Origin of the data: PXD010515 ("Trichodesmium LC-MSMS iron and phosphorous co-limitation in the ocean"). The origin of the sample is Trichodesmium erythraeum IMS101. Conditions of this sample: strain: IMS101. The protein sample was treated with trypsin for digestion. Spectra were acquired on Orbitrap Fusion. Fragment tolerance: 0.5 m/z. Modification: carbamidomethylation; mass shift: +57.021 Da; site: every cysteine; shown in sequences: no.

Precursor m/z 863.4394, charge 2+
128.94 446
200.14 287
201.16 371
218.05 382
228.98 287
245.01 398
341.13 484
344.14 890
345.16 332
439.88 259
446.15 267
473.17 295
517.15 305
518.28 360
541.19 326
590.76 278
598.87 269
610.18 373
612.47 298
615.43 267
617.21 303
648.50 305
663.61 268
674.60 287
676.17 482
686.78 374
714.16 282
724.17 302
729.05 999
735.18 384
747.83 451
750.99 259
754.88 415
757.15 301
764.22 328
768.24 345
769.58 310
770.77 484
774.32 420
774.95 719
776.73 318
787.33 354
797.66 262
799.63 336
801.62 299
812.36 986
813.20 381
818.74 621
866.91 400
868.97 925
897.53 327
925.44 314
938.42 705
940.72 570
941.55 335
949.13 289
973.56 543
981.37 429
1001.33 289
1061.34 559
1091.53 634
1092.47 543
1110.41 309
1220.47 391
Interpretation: VEDYKGFLVQAEEAK 0.99
Calculated monoisotopic mass: 1724.8621 Da
Matched intensity: 16%
Backbone bonds with an ion: 5 of 14
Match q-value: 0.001
From protein: Trigger factor (tig, Q118P4)
Protein positions: 124-138
Identified fragments:
y2 218.05
y7 774.32
y10 1091.53
b2 228.98
b3 344.14
y2-H2O 200.14
b5-H2O 617.21
a2 201.16
y10 13C 1092.47